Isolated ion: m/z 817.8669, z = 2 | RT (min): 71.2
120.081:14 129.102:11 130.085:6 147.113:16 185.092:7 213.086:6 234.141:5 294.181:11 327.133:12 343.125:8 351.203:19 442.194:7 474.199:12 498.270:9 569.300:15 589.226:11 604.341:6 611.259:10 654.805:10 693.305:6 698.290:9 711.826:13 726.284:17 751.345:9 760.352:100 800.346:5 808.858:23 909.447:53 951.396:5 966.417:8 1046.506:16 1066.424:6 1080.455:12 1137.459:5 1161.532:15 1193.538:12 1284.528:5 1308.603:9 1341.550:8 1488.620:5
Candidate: DPNFDHPQDAFGFK (confidence 99%)
Modified residues: none | Calculated monoisotopic mass: 1633.7161 Da | Mass error: +1.9 ppm | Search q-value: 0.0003 | Order not shown by the fragments: P7-Q8
Peak labels:
y13++: 760.352
y8+: 909.447
precursor-H2O++: 808.858
y3+: 351.203
b6+: 726.284
y9+: 1046.506
y1+: 147.113
y10+: 1161.532
imm F: 120.081
y12++: 711.826
b3+: 327.133
b4+: 474.199
b5+: 589.226
y2+: 294.181
y1-H2O+: 129.102
y11++: 654.805
int(PNFDH): 611.259
y13-H2O++: 751.345
a6+: 698.290
y4+: 498.270
y11+: 1308.603
b12+: 1341.550
a2+: 185.092
y1-NH3+: 130.085
b2+: 213.086
b9+: 1066.424
b11+: 1284.528
b10+: 1137.459
b13+: 1488.620
b8+: 951.396

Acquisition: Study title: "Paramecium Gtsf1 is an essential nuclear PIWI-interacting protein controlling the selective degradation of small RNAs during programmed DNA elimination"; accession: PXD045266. Taxon: Paramecium triaurelia. Recorded for this sample: strain: 51; material: whole cells; time: about 1.5 h before onset of autogamy; extract: anti-FLAG immunoprecipitation. Proteins were digested with trypsin. Instrument for these spectra: LTQ Orbitrap Elite.